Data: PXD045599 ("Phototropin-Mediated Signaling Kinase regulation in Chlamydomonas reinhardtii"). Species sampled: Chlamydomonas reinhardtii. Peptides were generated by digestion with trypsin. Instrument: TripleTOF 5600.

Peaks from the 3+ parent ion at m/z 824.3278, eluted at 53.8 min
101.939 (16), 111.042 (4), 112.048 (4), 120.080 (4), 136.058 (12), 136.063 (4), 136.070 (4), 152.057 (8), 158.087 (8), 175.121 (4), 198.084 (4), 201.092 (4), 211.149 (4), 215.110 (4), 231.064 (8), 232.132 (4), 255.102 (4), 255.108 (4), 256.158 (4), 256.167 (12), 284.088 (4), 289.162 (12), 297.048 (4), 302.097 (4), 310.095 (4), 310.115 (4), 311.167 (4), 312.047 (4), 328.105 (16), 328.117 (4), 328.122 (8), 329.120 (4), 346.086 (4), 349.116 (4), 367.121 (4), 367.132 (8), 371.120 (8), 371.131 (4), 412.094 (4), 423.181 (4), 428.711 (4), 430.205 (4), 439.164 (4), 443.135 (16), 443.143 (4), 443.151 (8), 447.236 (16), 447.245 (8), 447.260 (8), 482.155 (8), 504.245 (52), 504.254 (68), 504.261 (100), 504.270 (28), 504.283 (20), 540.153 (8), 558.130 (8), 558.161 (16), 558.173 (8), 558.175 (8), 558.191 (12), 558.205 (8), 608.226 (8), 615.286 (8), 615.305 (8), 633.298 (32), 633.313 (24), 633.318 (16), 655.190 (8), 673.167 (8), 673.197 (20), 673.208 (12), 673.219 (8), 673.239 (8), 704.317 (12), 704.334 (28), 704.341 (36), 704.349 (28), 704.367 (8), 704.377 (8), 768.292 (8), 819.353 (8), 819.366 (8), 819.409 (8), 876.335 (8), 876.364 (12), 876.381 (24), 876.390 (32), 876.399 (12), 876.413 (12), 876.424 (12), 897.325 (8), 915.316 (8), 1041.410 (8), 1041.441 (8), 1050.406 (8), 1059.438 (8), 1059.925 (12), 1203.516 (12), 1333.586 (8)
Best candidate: AALPDDDDDLEES[Phospho]EGDAEGGTGGR
P(correct): 90%
Modifications: phosphorylation on S13
Calculated mass: 2469.9293 Da
Matched intensity: 20%
Neutral mass: 2469.962 Da
Assigned peaks:
175.121  y1
215.110  y2-NH3
256.167  b3
289.162  y3
430.205  y5-NH3
447.236  y5
504.254  y6
615.286  y7-H2O
633.298  y7
704.334  y8
819.353  y9
876.381  y10
1041.441  b10